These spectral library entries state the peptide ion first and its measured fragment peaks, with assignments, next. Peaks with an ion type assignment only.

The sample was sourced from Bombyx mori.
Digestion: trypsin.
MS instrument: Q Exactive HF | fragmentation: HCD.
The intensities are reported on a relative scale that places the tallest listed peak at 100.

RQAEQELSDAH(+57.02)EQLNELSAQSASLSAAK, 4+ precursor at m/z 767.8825
129.102 / 7 y1-H2O
130.086 / 4 y1-NH3
131.082 / 10 SA-CO internal
147.113 / 8 y1
159.077 / 10 SA internal
200.103 / 7 QA internal
201.124 / 5 y2-NH3
216.097 / 8 QS internal
218.150 / 8 y2
226.083 / 4 NE-H2O internal
242.150 / 7 QL internal
244.093 / 9 NE internal
287.136 / 6 SAQ internal
289.188 / 7 y3
371.678 / 4 b6²⁺
376.220 / 15 y4
422.730 / 9 y9-H2O²⁺
428.220 / 4 b7²⁺
431.736 / 6 y9²⁺
485.247 / 5 b4
489.303 / 8 y5
576.336 / 20 y6
613.307 / 5 b5
645.966 / 27 b16³⁺
647.373 / 28 y7
661.808 / 8 b11²⁺
683.661 / 7 b17³⁺
712.671 / 12 b18³⁺
726.331 / 13 b12²⁺
734.405 / 59 y8
742.349 / 16 b6
763.377 / 9 prec-H2O⁴⁺
763.626 / 22 prec-NH3⁴⁺
763.877 / 12 prec-NH3⁴⁺ M+1
790.359 / 45 b13²⁺
808.047 / 10 b21³⁺
844.454 / 5 y9-H2O
845.440 / 12 y9-NH3
846.902 / 40 b14²⁺
855.433 / 6 b7
862.465 / 35 y9
895.415 / 4 b15-NH3²⁺
903.923 / 45 b15²⁺
933.503 / 19 y10
959.936 / 9 b16-NH3²⁺
968.445 / 100 b16²⁺
1002.529 / 5 y11-H2O
1003.512 / 7 y11-NH3
1016.478 / 4 b17-NH3²⁺
1020.534 / 40 y11
1024.987 / 30 b17²⁺
1057.491 / 11 b9
1059.498 / 21 b18-H2O²⁺
1068.503 / 15 b18²⁺
1095.018 / 6 b19-H2O²⁺
1104.022 / 9 b19²⁺
1128.530 / 8 b10
1133.625 / 4 y12
Match confidence: highly likely